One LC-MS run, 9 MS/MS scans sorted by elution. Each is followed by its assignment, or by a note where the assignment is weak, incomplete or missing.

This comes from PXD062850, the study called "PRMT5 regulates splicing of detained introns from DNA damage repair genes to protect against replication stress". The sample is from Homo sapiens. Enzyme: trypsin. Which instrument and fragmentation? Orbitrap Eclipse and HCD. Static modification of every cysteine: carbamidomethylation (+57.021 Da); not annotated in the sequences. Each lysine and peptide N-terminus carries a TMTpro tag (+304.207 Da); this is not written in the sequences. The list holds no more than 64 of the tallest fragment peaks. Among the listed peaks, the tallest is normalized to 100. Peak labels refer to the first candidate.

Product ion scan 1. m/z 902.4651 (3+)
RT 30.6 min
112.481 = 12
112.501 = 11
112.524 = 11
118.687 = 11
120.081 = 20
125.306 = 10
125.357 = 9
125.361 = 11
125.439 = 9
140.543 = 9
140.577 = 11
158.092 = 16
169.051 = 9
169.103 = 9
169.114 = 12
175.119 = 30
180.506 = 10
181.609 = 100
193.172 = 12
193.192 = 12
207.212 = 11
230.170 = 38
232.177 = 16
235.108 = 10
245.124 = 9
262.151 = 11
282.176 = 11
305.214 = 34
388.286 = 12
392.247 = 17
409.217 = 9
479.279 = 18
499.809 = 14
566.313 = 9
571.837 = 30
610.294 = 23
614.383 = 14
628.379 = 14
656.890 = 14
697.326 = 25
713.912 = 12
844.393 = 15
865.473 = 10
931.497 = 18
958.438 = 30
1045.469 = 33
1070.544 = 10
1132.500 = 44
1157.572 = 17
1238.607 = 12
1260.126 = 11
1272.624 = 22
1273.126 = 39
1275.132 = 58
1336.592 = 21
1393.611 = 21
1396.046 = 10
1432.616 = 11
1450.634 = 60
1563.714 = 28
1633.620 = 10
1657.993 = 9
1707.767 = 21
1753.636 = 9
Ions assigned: y16+ = 1450.634; y12+ = 1132.500; cleaved tag = 305.214; y11+ = 1045.469; b6++ = 571.837; y1+ = 175.119; y10+ = 958.438; y17+ = 1563.714; y7+ = 697.326; y6+ = 610.294; y19+ = 1707.767; y14+ = 1336.592; y15+ = 1393.611; immonium F = 120.081; b15++ = 931.497; b2+ = 479.279; b1+ = 392.247; y22++ = 1157.572; y1-NH3+ = 158.092; y8+ = 844.393; b7++ = 628.379; b8++ = 656.890; b4++ = 499.809; b10++ = 713.912; y2+ = 262.151; y16-H2O+ = 1432.616; b13-H2O++ = 865.473; FS internal = 235.108; y20++ = 1070.544; y2-NH3+ = 245.124; y3+ = 409.217; b3+ = 566.313
Proposed peptide: SSSKGSLGGGFSSGGFSGGSFSR (very strong, 99%)
Mods: only the fixed ones
Chemical formula: C104[13C]14H183N29[15N]4O39
Explained intensity: 54%
Bond coverage: 18 of 22

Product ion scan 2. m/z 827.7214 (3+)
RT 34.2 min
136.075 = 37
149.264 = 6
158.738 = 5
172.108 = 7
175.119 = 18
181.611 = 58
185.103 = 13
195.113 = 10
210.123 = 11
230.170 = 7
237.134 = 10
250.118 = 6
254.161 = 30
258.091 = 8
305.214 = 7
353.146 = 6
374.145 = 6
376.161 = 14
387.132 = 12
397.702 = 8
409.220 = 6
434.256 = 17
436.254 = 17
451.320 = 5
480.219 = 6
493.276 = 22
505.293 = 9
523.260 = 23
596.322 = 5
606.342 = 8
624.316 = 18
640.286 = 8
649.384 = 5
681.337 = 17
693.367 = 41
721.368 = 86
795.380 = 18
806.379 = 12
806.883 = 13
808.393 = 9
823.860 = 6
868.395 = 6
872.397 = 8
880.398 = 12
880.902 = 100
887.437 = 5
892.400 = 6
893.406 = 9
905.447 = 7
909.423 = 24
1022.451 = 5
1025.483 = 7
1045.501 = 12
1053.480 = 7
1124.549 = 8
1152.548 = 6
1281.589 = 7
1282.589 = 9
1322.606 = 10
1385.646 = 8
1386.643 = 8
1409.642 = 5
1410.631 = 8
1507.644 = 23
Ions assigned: y14++ = 880.902; b4+ = 721.368; y12+ = 1507.644; y1+ = 175.119; b1+ = 434.256; y2-NH3+ = 376.161; PCE internal = 387.132; y7+ = 893.406; b2+ = 505.293; y14-NH3++ = 872.397; b3+ = 606.342; PRPCE internal = 640.286; cleaved tag = 305.214; y13-NH3++ = 823.860; y3+ = 480.219; y8+ = 1022.451
Proposed peptide: EATDPRPCEVENAVESW[Dioxidation]R (strong, 90%)
Mods: dioxidation on W17
Chemical formula: C97[13C]7H162N28[15N]2O38S
Explained intensity: 36%
Bond coverage: 9 of 17

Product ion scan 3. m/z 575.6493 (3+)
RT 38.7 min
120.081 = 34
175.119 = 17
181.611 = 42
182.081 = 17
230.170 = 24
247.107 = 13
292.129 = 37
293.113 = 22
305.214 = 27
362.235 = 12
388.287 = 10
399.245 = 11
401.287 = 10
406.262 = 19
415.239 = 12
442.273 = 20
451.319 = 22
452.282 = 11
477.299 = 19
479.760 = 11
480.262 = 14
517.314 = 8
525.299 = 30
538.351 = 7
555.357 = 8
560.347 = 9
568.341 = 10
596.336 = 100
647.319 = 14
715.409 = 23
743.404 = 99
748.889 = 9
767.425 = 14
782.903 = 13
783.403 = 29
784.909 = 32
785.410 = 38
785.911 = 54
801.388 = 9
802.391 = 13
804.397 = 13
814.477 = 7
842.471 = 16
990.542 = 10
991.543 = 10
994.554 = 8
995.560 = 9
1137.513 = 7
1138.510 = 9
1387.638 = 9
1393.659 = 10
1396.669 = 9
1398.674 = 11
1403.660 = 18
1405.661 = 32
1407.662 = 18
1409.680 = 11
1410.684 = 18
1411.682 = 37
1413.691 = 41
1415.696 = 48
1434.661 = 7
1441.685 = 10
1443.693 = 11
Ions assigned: immonium F = 120.081; cleaved tag = 305.214; y1+ = 451.319; b4+ = 767.425; y4++ = 415.239; y5++ = 479.760; b1+ = 452.282
Proposed peptide: FLSDEENLK + a sodium ion in place of a proton (+21.982 Da) (site open) (very weak, 30%)

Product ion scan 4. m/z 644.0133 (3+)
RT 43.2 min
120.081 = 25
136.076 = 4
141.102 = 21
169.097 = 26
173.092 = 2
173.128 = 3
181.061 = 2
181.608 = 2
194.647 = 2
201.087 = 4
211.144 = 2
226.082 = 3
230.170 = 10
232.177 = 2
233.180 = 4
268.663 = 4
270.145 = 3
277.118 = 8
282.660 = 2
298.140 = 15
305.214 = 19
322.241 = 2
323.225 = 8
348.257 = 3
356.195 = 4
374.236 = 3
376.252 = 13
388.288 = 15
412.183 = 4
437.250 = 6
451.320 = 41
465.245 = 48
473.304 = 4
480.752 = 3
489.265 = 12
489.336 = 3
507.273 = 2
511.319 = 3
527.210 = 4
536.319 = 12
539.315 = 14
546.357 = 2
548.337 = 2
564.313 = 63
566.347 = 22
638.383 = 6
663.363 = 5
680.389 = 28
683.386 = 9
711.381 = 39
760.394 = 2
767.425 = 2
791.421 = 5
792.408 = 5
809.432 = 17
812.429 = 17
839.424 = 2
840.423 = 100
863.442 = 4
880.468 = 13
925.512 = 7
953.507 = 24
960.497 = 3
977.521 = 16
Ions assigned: b4+ = 840.423; b2+ = 564.313; b1+ = 465.245; y1+ = 451.320; b3+ = 711.381; y3+ = 680.389; PA internal = 169.097; immonium F = 120.081; b5+ = 953.507; y2+ = 566.347; PA-CO internal = 141.102; cleaved tag = 305.214; y4+ = 809.432; a4+ = 812.429; y6+ = 977.521; PAE internal = 298.140; y5+ = 880.468; y6++ = 489.265; a2+ = 536.319; a3+ = 683.386; FE internal = 277.118; a5+ = 925.512; a1+ = 437.250; y4-H2O+ = 791.421; y4-NH3+ = 792.408; y3-NH3+ = 663.363; AE internal = 201.087; y5-NH3+ = 863.442; PAEND internal = 527.210; PAEN internal = 412.183; y6-NH3+ = 960.497; y6-NH3++ = 480.752; LP internal = 211.144; AE-CO internal = 173.092; y2-H2O+ = 548.337
Proposed peptide: CVFELPAENDK (very strong, 99%)
Mods: only the fixed ones
Chemical formula: C73[13C]14H138N16[15N]4O26S
Explained intensity: 83%
Bond coverage: 10 of 10

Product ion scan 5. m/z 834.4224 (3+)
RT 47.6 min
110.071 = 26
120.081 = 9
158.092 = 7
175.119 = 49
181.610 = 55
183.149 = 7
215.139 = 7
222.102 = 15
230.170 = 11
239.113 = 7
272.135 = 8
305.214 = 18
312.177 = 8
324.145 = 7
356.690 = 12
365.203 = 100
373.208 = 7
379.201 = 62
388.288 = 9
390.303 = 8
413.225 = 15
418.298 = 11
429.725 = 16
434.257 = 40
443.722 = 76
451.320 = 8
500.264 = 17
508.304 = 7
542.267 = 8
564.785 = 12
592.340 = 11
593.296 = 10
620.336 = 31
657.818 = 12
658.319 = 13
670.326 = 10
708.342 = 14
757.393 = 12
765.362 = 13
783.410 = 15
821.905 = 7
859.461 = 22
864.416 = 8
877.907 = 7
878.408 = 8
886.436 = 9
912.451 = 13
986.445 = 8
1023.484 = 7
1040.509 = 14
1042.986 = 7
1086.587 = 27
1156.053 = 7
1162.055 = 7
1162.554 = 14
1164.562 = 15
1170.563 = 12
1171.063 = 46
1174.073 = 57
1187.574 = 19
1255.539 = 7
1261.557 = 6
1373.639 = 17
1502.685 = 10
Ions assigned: y1+ = 175.119; y10+ = 1086.587; y8+ = 859.461; cleaved tag = 305.214; b1+ = 418.298; y2-NH3+ = 272.135; y16++ M+1 = 878.408; a1+ = 390.303; y16++ = 877.907; y1-NH3+ = 158.092
Proposed peptide: LLSEGVCTNDNIPSVSSINR with a sodium ion in place of a proton (+21.982 Da); the site is not settled (weak, 40%)

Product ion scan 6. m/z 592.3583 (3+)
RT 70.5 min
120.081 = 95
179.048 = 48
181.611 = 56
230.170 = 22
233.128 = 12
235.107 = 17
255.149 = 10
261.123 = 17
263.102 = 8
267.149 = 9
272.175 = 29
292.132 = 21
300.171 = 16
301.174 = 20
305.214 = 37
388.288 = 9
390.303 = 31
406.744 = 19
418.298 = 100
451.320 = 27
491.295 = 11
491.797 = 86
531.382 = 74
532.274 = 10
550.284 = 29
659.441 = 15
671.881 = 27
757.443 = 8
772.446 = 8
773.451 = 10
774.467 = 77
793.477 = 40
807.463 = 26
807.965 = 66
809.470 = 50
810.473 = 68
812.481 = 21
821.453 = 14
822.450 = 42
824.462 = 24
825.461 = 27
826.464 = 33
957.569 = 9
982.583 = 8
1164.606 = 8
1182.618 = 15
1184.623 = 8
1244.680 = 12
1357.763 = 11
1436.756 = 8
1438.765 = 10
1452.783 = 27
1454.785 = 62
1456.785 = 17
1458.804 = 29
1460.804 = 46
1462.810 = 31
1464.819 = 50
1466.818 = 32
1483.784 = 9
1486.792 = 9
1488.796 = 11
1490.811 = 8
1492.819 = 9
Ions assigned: b1+ = 418.298; immonium F = 120.081; y6++ = 491.797; b2+ = 531.382; b4+ = 793.477; cleaved tag = 305.214; a1+ = 390.303; y1+ = 451.320; y4+ = 812.481; y4++ = 406.744; y8+ = 1244.680; y9+ = 1357.763; y6+ = 982.583
Proposed peptide: ILFDGIPLEK with a sodium ion in place of a proton (+21.982 Da); the site is not settled (strong, 90%)

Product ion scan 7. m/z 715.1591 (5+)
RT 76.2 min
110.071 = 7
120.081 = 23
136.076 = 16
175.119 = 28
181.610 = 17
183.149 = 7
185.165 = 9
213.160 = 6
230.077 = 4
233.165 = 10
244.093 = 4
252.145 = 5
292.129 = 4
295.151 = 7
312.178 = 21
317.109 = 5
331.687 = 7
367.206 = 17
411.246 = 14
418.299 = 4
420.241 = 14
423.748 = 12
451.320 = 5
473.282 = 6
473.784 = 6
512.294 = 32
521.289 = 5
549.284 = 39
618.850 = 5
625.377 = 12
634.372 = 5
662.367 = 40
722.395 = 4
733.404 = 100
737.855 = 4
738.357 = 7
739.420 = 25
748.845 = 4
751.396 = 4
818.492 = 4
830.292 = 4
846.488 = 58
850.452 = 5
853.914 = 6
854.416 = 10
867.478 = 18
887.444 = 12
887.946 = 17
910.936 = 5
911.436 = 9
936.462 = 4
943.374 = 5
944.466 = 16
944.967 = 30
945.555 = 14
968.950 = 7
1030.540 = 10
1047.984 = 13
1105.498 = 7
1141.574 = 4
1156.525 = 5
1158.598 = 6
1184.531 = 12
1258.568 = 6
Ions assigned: none made
Proposed peptide: none found

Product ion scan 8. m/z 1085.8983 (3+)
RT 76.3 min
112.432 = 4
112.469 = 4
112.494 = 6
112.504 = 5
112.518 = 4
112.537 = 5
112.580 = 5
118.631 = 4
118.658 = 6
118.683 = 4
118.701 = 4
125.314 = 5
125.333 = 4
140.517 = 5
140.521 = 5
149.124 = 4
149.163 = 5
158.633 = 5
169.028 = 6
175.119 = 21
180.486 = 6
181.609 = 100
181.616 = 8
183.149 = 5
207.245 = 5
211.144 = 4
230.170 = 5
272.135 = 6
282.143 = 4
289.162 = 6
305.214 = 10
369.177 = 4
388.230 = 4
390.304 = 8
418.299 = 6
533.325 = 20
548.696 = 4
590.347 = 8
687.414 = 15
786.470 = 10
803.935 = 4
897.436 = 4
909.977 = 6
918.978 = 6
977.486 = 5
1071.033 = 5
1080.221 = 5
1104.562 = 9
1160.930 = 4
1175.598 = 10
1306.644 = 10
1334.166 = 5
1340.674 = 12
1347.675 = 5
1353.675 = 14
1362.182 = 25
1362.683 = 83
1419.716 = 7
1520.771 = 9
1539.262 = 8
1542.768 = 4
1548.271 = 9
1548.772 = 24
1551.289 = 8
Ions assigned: y26++ = 1362.182; y1+ = 175.119; b2+ = 533.325; y6+ = 687.414; y26-NH3++ = 1353.675; y11+ = 1175.598; b5+ = 786.470; cleaved tag = 305.214; y12+ = 1306.644; y14+ = 1520.771; y10+ = 1104.562; a1+ = 390.304; b3+ = 590.347; y13+ = 1419.716; y2+ = 289.162; b1+ = 418.299; y2-NH3+ = 272.135; prec-NH3+++ = 1080.221; y20++ = 1071.033; y3+ = 388.230; DGPV internal = 369.177
Proposed peptide: IDGPVISESTPIAETIMASSNESLVVNR with a sodium ion in place of a proton (+21.982 Da) (unlocalised) (strong, 90%)

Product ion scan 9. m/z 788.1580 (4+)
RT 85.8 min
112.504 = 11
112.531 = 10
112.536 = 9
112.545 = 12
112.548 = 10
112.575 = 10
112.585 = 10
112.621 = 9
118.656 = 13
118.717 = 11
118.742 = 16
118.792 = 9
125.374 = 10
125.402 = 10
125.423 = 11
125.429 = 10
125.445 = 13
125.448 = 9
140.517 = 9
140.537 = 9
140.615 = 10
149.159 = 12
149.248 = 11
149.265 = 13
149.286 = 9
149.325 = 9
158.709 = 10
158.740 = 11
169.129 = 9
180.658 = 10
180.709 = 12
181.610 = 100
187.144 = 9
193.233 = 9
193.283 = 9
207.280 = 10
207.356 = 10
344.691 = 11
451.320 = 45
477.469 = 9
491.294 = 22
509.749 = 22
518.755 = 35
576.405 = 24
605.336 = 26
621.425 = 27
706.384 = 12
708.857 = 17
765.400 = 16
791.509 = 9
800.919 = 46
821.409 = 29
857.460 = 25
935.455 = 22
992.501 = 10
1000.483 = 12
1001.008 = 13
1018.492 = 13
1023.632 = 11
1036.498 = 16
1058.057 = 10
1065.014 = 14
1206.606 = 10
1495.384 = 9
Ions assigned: y11++ = 800.919; y1+ = 451.320; b4+ = 821.409; y3+ = 621.425; b2+ = 605.336; y12++ = 857.460; b5+ = 935.455; b1+ = 491.294; y9++ = 708.857; b6+ = 1036.498; y10++ = 765.400; b6-H2O+ = 1018.492; y15++ = 1001.008; b3+ = 706.384; b8+ = 1206.606; y15-NH3++ = 992.501
Proposed peptide: WNTDNTLGTEIAIEDQICQGLK with a sodium ion in place of a proton (+21.982 Da); the site is not settled (strong, 90%)